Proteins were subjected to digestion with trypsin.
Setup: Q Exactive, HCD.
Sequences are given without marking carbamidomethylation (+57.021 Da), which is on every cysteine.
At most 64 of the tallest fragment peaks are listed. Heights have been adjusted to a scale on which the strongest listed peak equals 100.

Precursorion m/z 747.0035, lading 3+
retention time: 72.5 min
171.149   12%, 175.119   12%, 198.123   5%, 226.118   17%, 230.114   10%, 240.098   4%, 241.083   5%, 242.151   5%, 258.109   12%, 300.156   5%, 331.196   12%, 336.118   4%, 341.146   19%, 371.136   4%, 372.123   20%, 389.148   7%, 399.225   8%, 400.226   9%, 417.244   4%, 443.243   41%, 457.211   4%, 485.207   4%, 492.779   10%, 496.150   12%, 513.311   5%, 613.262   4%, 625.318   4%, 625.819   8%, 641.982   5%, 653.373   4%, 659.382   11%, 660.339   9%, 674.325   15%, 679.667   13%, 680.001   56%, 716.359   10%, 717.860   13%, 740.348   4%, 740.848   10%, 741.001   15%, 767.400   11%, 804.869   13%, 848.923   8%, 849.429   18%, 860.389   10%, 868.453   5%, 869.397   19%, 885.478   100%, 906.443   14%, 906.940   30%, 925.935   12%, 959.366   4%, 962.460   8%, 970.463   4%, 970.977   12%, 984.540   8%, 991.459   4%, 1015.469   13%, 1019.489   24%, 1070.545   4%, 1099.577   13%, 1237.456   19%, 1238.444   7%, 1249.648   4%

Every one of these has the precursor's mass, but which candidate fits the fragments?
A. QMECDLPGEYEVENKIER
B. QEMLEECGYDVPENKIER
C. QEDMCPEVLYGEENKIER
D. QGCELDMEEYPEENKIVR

Answer: B (QEMLEECGYDVPENKIER).

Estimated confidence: confident, 99%
Fragment matches: {"y7": 885.478, "y7^2": 443.243, "b3-17": 372.123, "y14^2": 869.397, "internal-PEN": 341.146, "b10-18": 1237.456, "parent-18^3": 741.001, "y9": 1099.577, "y13^2": 804.869, "b2": 258.109, "internal-CGYD": 496.150, "y1": 175.119, "y15^2": 925.935, "y5": 659.382, "a2": 230.114, "y8^2": 492.779, "y14-18^2": 860.389, "y11^2": 660.339, "y8": 984.540, "b3": 389.148, "b10-17": 1238.444, "b2-17": 241.083, "y7-17": 868.453, "b3-18": 371.136, "b4-17": 485.207, "y16^2": 991.459, "y3": 417.244, "b2-18": 240.098, "b5-18": 613.262, "b8-18": 959.366, "internal-GYD": 336.118, "y12^2": 740.348}